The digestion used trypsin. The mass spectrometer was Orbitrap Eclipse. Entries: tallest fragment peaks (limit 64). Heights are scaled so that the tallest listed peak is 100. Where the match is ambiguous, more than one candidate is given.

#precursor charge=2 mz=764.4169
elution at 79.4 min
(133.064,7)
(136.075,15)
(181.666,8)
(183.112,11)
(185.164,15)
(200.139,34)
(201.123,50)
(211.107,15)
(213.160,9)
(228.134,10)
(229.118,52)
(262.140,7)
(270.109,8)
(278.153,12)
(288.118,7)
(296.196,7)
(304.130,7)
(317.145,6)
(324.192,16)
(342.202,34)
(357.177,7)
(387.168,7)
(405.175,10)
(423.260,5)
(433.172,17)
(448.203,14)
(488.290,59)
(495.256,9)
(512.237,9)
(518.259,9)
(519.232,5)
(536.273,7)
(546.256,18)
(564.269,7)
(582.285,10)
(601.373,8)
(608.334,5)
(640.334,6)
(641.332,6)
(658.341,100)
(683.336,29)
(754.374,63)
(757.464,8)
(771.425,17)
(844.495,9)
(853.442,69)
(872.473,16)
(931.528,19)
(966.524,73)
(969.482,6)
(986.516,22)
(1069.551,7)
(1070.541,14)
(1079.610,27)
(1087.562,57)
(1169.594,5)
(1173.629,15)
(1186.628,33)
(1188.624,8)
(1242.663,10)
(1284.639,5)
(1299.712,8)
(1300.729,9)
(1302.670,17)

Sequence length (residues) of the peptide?
Length: 14 residues.

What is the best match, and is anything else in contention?
EVIVTNTLPIGEDK
Estimated confidence: 99%
Other possibilities: none

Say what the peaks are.
185.164: internal-VI-CO
201.123: a2
211.107: b2-H2O
213.160: internal-VI
229.118: b2
262.140: y2
317.145: internal-TNT
324.192: b3-H2O
342.202: b3
423.260: b4-H2O
448.203: y4
512.237: internal-PIGED
640.334: y6-H2O
658.341: y6
771.425: y7
872.473: y8
969.482: y9-NH3
986.516: y9
1069.551: y10-H2O
1070.541: y10-NH3
1087.562: y10
1169.594: y11-NH3
1186.628: y11
1299.712: y12
Probable co-eluting peptide: NIENQSSGVIPIMK, 2+, precursor 765.40. Ions: b2 228.134, y2 278.153, b3 357.177, y4 488.290, y5 601.373, y7 757.464, y8 844.495, y9 931.528, y11 1173.629, y12 1302.670